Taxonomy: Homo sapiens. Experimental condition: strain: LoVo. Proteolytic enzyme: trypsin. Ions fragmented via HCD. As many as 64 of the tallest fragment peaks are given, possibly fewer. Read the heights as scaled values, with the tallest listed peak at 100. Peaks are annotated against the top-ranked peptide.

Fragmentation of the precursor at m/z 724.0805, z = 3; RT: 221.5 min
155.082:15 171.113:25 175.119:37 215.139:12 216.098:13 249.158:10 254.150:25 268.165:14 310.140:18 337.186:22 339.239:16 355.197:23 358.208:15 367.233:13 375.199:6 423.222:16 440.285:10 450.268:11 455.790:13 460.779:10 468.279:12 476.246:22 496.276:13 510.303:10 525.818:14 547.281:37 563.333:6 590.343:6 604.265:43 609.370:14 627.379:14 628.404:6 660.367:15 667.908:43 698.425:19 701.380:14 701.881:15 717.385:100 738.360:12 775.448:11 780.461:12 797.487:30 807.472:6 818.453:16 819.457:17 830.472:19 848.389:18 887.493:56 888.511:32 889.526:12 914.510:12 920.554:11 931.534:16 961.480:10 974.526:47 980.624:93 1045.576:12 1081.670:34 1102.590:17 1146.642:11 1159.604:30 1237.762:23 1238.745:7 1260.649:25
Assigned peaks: {"y1 +R": 175.119, "y3 +AE": 375.199, "y4 +T": 476.246, "y5 +A": 547.281, "y6 +L": 660.367, "y7 +G": 717.385, "y8 +L": 830.472, "y9 +G": 887.493, "y10 +S": 974.526, "y11 +A": 1045.576, "y12 +G": 1102.590, "y13 +G": 1159.604, "y14 +T": 1260.649, "b3 +[Carbamyl]-SVK": 358.208, "b6 +GLV": 627.379, "b7 +A": 698.425, "b8 +V": 797.487, "b9^2 +I": 455.790, "b12^2 +TGG": 563.333, "b5-18": 510.303, "b6-18": 609.370, "b8-17": 780.461, "b11-18^2": 525.818, "b13-17^2": 590.343, "b20-18^2": 889.526, "internal GL": 171.113, "internal IT": 215.139, "internal TGG": 216.098}
Leading candidate: [Carbamyl]-SVKGLVAVITGGASGLGLATAER
Estimated confidence: 0.99
Precursor mass error: +3.7 ppm
Intensity explained: 48%
Organism: Homo sapiens